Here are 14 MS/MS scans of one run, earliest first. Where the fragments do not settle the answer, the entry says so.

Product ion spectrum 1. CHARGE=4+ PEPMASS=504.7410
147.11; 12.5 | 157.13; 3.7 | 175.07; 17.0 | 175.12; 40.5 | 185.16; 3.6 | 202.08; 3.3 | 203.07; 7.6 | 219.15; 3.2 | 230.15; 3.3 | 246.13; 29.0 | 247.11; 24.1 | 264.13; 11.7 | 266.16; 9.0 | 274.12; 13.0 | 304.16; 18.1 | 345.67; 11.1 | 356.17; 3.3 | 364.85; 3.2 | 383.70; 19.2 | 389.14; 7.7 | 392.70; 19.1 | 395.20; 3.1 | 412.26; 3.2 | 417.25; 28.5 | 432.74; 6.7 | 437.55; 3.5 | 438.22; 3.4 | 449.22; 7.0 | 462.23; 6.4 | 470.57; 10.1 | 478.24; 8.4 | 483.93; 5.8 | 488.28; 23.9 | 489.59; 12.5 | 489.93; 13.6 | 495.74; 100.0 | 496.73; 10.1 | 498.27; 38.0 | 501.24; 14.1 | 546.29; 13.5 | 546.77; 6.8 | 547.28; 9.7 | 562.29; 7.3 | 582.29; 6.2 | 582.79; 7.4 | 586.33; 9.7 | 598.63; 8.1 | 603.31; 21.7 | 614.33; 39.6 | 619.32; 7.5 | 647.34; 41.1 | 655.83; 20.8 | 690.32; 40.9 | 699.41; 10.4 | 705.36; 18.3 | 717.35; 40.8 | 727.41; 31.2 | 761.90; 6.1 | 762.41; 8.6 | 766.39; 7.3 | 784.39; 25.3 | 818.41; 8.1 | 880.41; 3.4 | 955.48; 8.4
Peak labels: a2+ at 175.07 | y1+ at 175.12 | b2+ at 203.07 | y2+ at 304.16 | y6++ at 345.67 | internal FAH at 356.17 | y9+++ at 364.85 | y11+++ at 437.55 | y4+ at 462.23 | y12+++ at 470.57 | y8++ at 478.24 | y9++ at 546.77 | y9++ isotope at 547.28 | y10++ at 582.29 | y10++ isotope at 582.79 | y11++ at 655.83 | y6+ at 690.32 | y12++ at 705.36 | y13++ at 761.90 | y13++ isotope at 762.41 | y7+ at 818.41 | y8+ at 955.48
Best hit: DSQC[Carbamidomethyl]IVFAHHKPMGTER via the M+3 peak
Confidence: probable
Close rivals: DSQ[Deamidated]C[Carbamidomethyl]IVFAHHKPMGTER via the M+2 peak, outside chance

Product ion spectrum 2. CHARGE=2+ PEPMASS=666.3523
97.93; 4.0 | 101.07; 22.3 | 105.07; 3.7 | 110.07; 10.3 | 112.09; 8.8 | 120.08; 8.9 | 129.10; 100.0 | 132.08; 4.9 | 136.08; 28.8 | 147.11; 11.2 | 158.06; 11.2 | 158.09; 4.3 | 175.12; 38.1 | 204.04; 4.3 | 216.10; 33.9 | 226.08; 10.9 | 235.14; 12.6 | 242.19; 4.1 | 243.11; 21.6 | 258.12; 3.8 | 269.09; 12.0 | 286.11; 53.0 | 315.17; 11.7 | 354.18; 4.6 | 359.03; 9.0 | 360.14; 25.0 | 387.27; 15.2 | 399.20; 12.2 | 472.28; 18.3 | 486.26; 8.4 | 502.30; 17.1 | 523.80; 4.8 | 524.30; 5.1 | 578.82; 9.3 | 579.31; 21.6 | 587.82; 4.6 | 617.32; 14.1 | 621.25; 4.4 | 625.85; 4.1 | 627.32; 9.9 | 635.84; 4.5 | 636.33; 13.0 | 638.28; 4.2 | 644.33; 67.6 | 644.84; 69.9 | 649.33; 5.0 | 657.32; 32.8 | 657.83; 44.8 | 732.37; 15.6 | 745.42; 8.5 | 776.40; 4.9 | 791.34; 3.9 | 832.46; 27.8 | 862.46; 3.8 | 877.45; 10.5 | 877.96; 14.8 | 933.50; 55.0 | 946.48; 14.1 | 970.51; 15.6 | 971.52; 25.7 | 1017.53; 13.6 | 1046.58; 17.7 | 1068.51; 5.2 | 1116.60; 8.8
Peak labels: imm(Q) at 101.07 | imm(R-NH3) at 112.09 | b1+ at 158.06 | y1-NH3+ at 158.09 | y1+ at 175.12 | a2+ at 258.12 | b2-NH3+ at 269.09 | b2+ at 286.11 | y3+ at 387.27 | b3+ at 399.20 | y4+ at 502.30 | y9++ at 523.80 | y9++ isotope at 524.30 | y10-H2O++ at 578.82 | y10-NH3++ at 579.31 | y10++ at 587.82 | y5+ at 617.32 | p-NH3++ at 657.83 | y6+ at 745.42 | y7+ at 832.46 | y8+ at 933.50 | y9+ at 1046.58
Best hit: [Carbamyl]-NQLTSKDDIVR
Confidence: probable

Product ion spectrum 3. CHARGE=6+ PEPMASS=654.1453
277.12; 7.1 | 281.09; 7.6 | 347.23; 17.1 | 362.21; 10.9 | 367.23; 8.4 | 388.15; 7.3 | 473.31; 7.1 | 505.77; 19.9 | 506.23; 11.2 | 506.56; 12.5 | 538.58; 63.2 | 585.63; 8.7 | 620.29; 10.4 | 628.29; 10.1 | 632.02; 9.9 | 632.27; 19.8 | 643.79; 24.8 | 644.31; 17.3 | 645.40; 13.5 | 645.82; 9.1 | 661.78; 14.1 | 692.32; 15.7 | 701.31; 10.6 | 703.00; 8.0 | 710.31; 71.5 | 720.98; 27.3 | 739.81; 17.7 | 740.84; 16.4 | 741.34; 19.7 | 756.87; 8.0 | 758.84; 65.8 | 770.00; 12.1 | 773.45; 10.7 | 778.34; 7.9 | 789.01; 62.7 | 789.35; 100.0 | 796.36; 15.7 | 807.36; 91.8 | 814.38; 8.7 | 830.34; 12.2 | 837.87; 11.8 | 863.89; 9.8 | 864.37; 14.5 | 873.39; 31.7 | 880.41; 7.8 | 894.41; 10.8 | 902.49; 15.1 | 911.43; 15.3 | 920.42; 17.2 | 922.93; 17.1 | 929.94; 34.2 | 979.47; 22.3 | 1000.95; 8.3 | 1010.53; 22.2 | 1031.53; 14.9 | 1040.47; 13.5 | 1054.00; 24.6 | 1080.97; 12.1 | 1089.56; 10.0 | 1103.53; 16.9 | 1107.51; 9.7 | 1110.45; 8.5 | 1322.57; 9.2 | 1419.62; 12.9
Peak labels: b3+ at 362.21 | internal PVAV at 367.23 | y13+++ at 506.23 | y13+++ isotope at 506.56 | y14+++ at 538.58 | y11++ at 661.78 | y6+ at 701.31 | b19+++ at 703.00 | y12++ at 710.31 | y13++ at 758.84 | y14++ at 807.36 | b16++ at 920.42 | b19++ at 1054.00 | b20++ at 1103.53 | y11+ at 1322.57 | y12+ at 1419.62
Best hit: TFLGSNSDYC[Carbamidomethyl]VHHAHIPVAVVPPPPEHEESQSHKD via the M+2 peak
Confidence: probable

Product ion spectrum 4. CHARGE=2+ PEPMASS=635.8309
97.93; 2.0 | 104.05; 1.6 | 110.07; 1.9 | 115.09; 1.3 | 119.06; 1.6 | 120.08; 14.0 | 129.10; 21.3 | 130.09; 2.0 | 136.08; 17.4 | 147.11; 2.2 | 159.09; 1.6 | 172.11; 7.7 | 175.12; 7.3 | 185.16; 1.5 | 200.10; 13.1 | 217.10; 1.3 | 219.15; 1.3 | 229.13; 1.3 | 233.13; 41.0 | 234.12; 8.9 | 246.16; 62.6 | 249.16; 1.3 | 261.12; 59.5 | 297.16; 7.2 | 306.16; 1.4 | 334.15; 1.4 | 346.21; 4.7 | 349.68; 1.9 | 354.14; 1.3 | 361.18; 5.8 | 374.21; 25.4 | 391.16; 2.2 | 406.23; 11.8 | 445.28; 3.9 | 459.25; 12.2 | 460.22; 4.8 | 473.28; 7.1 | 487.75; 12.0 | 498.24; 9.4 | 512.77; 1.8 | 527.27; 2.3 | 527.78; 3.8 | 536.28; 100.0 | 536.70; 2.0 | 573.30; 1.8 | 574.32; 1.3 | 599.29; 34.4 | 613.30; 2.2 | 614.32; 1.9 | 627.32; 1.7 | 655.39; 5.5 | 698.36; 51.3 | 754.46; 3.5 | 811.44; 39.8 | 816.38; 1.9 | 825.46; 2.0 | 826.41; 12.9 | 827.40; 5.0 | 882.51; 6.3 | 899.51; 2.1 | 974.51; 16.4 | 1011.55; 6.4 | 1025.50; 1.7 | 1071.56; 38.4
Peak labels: imm(H) at 110.07 | imm(Y) at 136.08 | a2+ at 172.11 | y1+ at 175.12 | b2+ at 200.10 | y2-NH3+ at 229.13 | internal PY-CO at 233.13 | y2+ at 246.16 | internal PY at 261.12 | b3+ at 297.16 | y6++ at 349.68 | internal THD at 354.14 | y3+ at 361.18 | internal PYI at 374.21 | y7++ at 406.23 | b4+ at 460.22 | internal VPYI at 473.28 | y8++ at 487.75 | y4+ at 498.24 | y9-H2O++ at 527.27 | y9++ at 536.28 | b5+ at 573.30 | y5+ at 599.29 | p-NH3++ at 627.32 | y6+ at 698.36 | y7+ at 811.44 | y8+ at 974.51 | b9+ at 1025.50 | y9+ at 1071.56
Best hit: [Carbamyl]-GVPYIVTHDAR
Confidence: favoured

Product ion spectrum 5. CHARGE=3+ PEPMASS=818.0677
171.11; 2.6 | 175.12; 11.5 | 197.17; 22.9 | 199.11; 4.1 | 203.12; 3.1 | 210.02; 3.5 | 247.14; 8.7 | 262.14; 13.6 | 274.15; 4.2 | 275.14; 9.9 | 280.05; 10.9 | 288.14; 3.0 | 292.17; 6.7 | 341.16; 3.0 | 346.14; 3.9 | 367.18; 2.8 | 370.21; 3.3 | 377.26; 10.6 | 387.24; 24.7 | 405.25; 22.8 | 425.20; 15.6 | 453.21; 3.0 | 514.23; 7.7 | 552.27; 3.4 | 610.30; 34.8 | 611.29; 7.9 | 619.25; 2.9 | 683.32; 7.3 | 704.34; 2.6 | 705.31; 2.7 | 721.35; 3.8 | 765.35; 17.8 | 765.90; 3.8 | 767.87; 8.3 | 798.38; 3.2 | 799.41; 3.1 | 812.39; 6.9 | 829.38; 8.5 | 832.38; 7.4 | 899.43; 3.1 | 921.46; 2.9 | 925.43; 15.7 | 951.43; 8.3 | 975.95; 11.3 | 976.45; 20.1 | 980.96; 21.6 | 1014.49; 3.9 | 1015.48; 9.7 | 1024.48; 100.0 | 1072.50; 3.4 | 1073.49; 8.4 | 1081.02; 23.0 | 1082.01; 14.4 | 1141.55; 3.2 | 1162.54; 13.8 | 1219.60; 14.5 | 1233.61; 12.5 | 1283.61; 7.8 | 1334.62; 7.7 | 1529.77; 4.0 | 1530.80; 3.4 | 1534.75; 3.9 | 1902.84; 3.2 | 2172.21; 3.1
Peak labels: internal PT-CO at 171.11 | internal PT at 199.11 | y2+ at 262.14 | b2-H2O+ at 274.15 | b2-NH3+ at 275.14 | internal TW at 288.14 | b2+ at 292.17 | internal PGW at 341.16 | a3+ at 377.26 | b3-H2O+ at 387.24 | b3+ at 405.25 | y3+ at 425.20 | internal PTWE at 514.23 | y10++ at 610.30 | y4+ at 611.29 | internal PGWYD at 619.25 | y17+++ at 683.32 | y6+ at 765.35 | y13++ at 767.87 | p-NH3+++ at 812.39 | y14++ at 832.38 | b16++ at 921.46 | y15++ at 925.43 | y16++ at 975.95 | y8+ at 976.45 | b17++ at 1014.49 | y17-H2O++ at 1015.48 | y17++ at 1024.48 | y18-NH3++ at 1072.50 | y18++ at 1081.02 | y19++ at 1162.54 | y10+ at 1219.60 | b10+ at 1233.61 | y11+ at 1334.62 | y13+ at 1534.75
Best hit: KYLPTWESLDSRPNPGWYDK
Confidence: secure

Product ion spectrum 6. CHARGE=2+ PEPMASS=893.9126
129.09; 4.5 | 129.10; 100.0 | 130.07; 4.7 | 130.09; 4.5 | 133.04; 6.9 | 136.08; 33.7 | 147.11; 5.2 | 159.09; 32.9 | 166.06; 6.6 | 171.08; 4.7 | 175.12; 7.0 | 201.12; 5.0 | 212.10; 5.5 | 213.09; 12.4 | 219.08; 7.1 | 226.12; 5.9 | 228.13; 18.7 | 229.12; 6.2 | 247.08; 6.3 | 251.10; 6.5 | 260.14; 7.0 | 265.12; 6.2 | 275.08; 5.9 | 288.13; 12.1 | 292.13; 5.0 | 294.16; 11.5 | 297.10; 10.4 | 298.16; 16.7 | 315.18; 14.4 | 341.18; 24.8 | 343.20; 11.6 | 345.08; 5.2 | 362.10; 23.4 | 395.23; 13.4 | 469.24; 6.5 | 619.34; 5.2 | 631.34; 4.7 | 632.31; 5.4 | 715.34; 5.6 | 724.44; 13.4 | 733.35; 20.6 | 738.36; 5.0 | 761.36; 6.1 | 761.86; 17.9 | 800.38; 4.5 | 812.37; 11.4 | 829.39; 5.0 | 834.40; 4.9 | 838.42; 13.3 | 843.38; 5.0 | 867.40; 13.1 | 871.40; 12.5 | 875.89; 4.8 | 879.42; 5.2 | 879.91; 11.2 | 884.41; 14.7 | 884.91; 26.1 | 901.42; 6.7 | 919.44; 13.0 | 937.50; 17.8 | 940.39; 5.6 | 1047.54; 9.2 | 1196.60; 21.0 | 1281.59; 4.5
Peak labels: y1-H2O+ at 129.10 | y1-NH3+ at 130.09 | imm(C(cam)) at 133.04 | y1+ at 147.11 | b3-H2O+ at 345.08 | y3+ at 395.23 | y7+ at 838.42 | p-H2O++ at 884.41 | p-NH3++ at 884.91 | y8+ at 937.50 | y10+ at 1196.60
Best hit: DSC[Carbamidomethyl]NIC[Carbamidomethyl]VVTNDIFTK via the M+1 peak
Confidence: probable

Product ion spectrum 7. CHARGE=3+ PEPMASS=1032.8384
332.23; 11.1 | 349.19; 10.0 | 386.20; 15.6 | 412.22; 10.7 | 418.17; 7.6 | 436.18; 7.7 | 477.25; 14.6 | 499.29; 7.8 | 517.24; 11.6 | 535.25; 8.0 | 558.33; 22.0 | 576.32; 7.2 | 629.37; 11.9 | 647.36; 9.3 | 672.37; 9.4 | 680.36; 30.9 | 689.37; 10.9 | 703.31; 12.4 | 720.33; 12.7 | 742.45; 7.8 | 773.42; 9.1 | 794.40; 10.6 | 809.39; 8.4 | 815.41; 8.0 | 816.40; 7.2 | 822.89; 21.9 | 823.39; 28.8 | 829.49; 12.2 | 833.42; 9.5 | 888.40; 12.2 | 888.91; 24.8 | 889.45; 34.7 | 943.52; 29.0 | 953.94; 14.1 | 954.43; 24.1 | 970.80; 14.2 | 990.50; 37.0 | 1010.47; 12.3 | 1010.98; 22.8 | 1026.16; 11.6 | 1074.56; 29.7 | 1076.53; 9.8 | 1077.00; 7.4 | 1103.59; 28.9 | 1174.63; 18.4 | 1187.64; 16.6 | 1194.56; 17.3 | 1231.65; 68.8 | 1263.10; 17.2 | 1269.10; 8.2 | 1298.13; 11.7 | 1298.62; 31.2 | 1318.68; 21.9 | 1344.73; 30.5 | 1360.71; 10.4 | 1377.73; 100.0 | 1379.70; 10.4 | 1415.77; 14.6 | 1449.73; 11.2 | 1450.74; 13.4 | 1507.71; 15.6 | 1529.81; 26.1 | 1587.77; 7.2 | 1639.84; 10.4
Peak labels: y3+ at 332.23 | b4+ at 386.20 | internal PEGK at 412.22 | b5+ at 499.29 | y5+ at 558.33 | y6+ at 672.37 | b7-H2O+ at 689.37 | y7+ at 773.42 | b15++ at 822.89 | b15++ isotope at 823.39 | y9+ at 943.52 | b17++ at 953.94 | b17++ isotope at 954.43 | b18++ at 1010.47 | b18++ isotope at 1010.98 | p-NH3+++ at 1026.16 | y10+ at 1074.56 | y11+ at 1187.64 | b11+ at 1194.56 | y12+ at 1318.68 | y13+ at 1449.73 | y13+ isotope at 1450.74 | b14+ at 1507.71
Best hit: IASNIAHDEGWLAEHMMIMGLTNPEGKK via the M+3 peak
Confidence: probable

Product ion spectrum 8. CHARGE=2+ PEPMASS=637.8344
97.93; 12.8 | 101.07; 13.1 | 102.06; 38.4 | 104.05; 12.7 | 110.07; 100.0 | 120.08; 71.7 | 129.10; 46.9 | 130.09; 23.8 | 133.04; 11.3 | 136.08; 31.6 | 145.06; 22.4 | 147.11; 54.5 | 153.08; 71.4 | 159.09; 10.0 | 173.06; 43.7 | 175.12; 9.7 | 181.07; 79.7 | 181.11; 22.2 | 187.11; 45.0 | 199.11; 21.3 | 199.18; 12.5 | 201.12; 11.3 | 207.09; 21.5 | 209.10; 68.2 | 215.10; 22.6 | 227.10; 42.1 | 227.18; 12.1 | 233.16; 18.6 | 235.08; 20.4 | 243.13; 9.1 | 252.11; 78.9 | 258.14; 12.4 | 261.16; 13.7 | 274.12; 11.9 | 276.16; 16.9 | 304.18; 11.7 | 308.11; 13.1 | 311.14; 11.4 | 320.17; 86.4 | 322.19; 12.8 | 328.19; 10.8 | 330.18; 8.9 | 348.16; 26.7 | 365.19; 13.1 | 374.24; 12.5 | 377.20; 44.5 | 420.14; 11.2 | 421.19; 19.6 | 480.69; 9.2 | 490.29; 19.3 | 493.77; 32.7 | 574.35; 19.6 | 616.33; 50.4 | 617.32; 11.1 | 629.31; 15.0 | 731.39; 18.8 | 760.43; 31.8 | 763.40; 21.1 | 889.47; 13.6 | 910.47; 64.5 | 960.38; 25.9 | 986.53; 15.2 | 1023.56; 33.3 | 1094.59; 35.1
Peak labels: imm(E) at 102.06 | imm(H) at 110.07 | imm(F) at 120.08 | y1-H2O+ at 129.10 | y1-NH3+ at 130.09 | imm(C(cam)) at 133.04 | y1+ at 147.11 | a1+ at 153.08 | b1+ at 181.07 | internal LL-CO at 199.18 | internal LL at 227.18 | internal IF-CO at 233.16 | b2+ at 252.11 | y2-H2O+ at 258.14 | internal IF at 261.16 | internal C[Carbamidomethyl]L at 274.12 | y2+ at 276.16 | internal FC[Carbamidomethyl] at 308.11 | b3+ at 365.19 | y3+ at 377.20 | internal IFC[Carbamidomethyl] at 421.19 | y4+ at 490.29 | y6+ at 763.40 | y7+ at 910.47 | y8+ at 1023.56 | y9+ at 1094.59
Best hit: [Carbamyl]-HAIFC[Carbamidomethyl]LLTEK
Confidence: probable

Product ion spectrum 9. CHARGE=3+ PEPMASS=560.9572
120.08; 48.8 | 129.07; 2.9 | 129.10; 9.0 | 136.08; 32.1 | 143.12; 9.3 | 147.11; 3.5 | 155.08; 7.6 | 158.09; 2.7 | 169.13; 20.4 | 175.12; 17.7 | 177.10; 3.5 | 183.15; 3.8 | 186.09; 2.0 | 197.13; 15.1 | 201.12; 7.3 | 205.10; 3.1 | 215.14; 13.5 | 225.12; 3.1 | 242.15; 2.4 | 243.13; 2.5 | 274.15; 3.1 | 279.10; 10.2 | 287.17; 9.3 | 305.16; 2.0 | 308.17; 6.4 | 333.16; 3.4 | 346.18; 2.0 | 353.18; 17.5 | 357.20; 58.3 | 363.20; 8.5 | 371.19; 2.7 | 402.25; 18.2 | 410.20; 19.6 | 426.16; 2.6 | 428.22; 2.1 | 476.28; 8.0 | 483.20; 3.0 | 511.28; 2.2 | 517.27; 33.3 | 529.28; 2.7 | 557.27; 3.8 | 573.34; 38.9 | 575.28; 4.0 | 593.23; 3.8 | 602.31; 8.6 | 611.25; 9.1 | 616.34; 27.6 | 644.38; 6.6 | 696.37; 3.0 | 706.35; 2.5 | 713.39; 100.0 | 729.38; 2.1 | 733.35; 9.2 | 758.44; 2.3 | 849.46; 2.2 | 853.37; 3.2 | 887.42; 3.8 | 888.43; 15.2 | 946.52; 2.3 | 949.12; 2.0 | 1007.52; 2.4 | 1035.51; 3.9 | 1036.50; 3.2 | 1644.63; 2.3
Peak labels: imm(F) at 120.08 | imm(Y) at 136.08 | y1-NH3+ at 158.09 | internal PV-CO at 169.13 | y1+ at 175.12 | internal GF-CO at 177.10 | internal QG at 186.09 | internal PV at 197.13 | internal GF at 205.10 | a2+ at 215.14 | b2-H2O+ at 225.12 | internal IQ at 242.15 | b2+ at 243.13 | internal YD at 279.10 | internal QGF at 333.16 | b3-H2O+ at 353.18 | y6++ at 357.20 | b3+ at 371.19 | y3+ at 402.25 | b4-H2O+ at 410.20 | internal FYD at 426.16 | b4+ at 428.22 | y4+ at 517.27 | b5-H2O+ at 557.27 | b5+ at 575.28 | y5+ at 616.34 | y6-NH3+ at 696.37 | y6+ at 713.39 | b7+ at 853.37
Best hit: EIQGFYDIPVDNLR via the M+2 peak
Confidence: secure

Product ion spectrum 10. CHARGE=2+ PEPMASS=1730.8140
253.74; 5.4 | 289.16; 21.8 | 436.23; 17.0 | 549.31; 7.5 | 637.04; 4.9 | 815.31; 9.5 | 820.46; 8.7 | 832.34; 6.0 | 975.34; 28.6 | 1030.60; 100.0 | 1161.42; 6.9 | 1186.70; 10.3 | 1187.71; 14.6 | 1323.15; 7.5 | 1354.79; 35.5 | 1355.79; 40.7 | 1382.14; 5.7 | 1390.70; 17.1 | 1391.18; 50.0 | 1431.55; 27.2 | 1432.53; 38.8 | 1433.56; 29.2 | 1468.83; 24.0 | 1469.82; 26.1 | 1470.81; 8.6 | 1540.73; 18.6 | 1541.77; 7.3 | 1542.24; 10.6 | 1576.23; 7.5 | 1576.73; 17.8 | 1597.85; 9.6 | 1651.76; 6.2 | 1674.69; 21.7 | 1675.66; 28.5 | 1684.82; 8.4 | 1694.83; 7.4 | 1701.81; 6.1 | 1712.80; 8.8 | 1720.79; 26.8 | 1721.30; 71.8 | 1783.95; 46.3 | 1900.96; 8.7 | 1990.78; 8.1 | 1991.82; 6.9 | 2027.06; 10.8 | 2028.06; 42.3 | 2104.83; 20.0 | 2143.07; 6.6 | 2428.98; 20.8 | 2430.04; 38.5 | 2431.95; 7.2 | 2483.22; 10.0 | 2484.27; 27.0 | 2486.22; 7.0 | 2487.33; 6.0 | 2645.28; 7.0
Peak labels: y3+ at 289.16 | y4+ at 436.23 | y5+ at 549.31 | b7+ at 815.31 | y8+ at 820.46 | b8+ at 975.34 | y10+ at 1030.60 | y12+ at 1186.70 | y12+ isotope at 1187.71 | y14+ at 1354.79 | y14+ isotope at 1355.79 | y25++ at 1391.18 | b12+ at 1431.55 | y15+ at 1469.82 | y28++ at 1540.73 | y29++ at 1576.23 | b28-H2O++ at 1576.73 | b14+ at 1674.69 | p-H2O++ at 1720.79 | p-NH3++ at 1721.30 | y19+ at 2028.06 | b17+ at 2104.83 | y20+ at 2143.07 | b21+ at 2428.98 | y23+ at 2484.27
Best hit: FC[Carbamidomethyl]APSDHC[Carbamidomethyl]PIMDKDWEN[Deamidated]PAGVPISAILFGGR via the M+2 peak
Confidence: probable

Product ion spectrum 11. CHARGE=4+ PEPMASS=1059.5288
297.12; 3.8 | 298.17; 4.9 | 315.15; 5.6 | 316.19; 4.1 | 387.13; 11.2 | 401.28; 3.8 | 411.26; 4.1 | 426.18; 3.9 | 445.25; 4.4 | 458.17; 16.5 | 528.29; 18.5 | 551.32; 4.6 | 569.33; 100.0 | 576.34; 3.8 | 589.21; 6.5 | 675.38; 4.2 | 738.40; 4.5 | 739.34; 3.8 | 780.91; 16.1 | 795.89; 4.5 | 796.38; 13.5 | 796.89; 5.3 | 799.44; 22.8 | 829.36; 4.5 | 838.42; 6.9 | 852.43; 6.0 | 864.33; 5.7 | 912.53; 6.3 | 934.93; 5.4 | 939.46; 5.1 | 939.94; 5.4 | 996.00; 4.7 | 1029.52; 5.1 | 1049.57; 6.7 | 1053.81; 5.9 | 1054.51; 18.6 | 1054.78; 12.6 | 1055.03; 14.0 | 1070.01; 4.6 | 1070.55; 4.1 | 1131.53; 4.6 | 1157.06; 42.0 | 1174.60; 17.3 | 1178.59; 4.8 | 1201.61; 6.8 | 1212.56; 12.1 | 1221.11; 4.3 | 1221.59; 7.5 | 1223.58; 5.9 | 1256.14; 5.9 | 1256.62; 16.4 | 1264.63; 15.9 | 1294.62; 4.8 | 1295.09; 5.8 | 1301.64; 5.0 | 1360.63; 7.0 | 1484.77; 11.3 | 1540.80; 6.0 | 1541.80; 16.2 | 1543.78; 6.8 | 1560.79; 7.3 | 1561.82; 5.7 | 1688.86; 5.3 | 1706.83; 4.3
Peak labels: b2+ at 315.15 | b3-NH3+ at 426.18 | y5+ at 528.29 | y15++ at 780.91 | b14-H2O++ at 796.38 | y8+ at 799.44 | b7-NH3+ at 829.36 | y16++ at 838.42 | y9+ at 912.53 | y18++ at 939.46 | y19++ at 996.00 | y28+++ at 1029.52 | p-H2O++++ at 1054.51 | p-NH3++++ at 1054.78 | p-NH3++++ isotope at 1055.03 | y22++ at 1174.60 | b20++ at 1178.59 | y33+++ at 1201.61 | y23++ at 1256.14 | y28++ at 1543.78
Best hit: QWQSTNTSLTPHN[Deamidated]LIYPLFISDDPDGLEHIASLPGQAR via the M+2 peak
Confidence: favoured
Close rivals: QWQSTN[Deamidated]TSLTPHNLIYPLFISDDPDGLEHIASLPGQAR via the M+2 peak, outside chance; QWQSTNTSLTPHNLIYPLFISDDPDGLEHIASLPGQAR via the M+3 peak, outside chance

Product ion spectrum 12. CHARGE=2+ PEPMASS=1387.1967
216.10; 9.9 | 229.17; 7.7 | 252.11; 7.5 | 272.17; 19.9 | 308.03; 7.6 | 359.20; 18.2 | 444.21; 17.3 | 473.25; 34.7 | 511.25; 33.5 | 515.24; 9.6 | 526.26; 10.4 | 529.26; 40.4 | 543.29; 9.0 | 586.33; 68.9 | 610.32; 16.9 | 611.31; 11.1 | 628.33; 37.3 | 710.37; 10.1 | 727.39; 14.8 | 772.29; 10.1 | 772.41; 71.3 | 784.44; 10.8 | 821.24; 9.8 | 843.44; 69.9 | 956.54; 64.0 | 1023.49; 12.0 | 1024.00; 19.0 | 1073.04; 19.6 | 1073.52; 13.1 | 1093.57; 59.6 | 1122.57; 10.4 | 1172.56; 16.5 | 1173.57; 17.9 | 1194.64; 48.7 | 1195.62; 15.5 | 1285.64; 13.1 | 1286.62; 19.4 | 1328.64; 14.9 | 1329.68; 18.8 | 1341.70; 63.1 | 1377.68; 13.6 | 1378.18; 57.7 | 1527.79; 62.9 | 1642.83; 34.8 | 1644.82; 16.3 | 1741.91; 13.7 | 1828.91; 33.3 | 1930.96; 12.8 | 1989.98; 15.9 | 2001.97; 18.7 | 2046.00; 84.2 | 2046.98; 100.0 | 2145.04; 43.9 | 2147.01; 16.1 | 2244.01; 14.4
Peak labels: internal NT at 216.10 | y2+ at 272.17 | y3+ at 359.20 | internal NTEV at 444.21 | y4+ at 473.25 | b5-H2O+ at 511.25 | b5+ at 529.26 | y5+ at 586.33 | b6-H2O+ at 610.32 | b6-NH3+ at 611.31 | b6+ at 628.33 | b7-NH3+ at 710.37 | b7+ at 727.39 | y6+ at 772.41 | y7+ at 843.44 | y8+ at 956.54 | y18++ at 1023.49 | y18++ isotope at 1024.00 | y19++ at 1073.04 | y9+ at 1093.57 | y20++ at 1122.57 | y10+ at 1194.64 | y23-H2O++ at 1285.64 | y11+ at 1341.70 | p-H2O++ at 1377.68 | p-NH3++ at 1378.18 | y13+ at 1527.79 | y14+ at 1642.83 | y15+ at 1741.91 | y16+ at 1828.91 | y18+ at 2046.00 | y19+ at 2145.04
Best hit: AINTEVVGC[Carbamidomethyl]SVDSVFTHLAWINSPR via the M+1 peak
Confidence: secure

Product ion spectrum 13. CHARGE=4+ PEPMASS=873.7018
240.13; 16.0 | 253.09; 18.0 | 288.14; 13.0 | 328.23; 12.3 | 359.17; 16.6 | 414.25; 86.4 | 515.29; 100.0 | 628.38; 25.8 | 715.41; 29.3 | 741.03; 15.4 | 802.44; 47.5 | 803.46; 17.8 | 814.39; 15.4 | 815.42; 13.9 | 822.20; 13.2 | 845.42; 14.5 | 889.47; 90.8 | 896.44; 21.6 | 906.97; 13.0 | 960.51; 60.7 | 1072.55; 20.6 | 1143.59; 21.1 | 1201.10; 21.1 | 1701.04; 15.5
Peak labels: internal PAA at 240.13 | b3+ at 328.23 | internal INM at 359.17 | y4+ at 414.25 | y5+ at 515.29 | y6+ at 628.38 | y7+ at 715.41 | y8+ at 802.44 | y9+ at 889.47 | y10+ at 960.51 | b10+ at 1072.55 | b11+ at 1143.59 | b24-NH3++ at 1201.10
Best hit: TLINMLASDLASSIAQSGHSYAVSLASSSLTPAAR via the M+1 peak
Confidence: probable

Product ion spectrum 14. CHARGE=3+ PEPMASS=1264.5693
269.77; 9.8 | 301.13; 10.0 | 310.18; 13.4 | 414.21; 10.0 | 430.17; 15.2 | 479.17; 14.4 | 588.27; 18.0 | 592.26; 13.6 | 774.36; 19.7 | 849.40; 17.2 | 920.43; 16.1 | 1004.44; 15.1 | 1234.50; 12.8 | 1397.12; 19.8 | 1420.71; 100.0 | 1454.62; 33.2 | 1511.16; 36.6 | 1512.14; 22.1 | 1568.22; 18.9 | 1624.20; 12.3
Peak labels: y2+ at 310.18 | b3+ at 414.21 | y4+ at 588.27 | y8+ at 1004.44 | y10+ at 1234.50 | y28++ at 1624.20
Best hit: INWENILDGFADQFDKYGSQTIDDIGMDYDYK via the M+2 peak
Confidence: outside chance
Close rivals: INWENILDGFADQFDKYGSQ[Deamidated]TIDDIGMDYDYK via the M+1 peak, outside chance; INWENILDGFADQ[Deamidated]FDKYGSQTIDDIGMDYDYK via the M+1 peak, outside chance

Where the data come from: Sample origin: Nematostella vectensis. Digestion was done with trypsin. The spectra come from Q Exactive, and fragmentation was by HCD.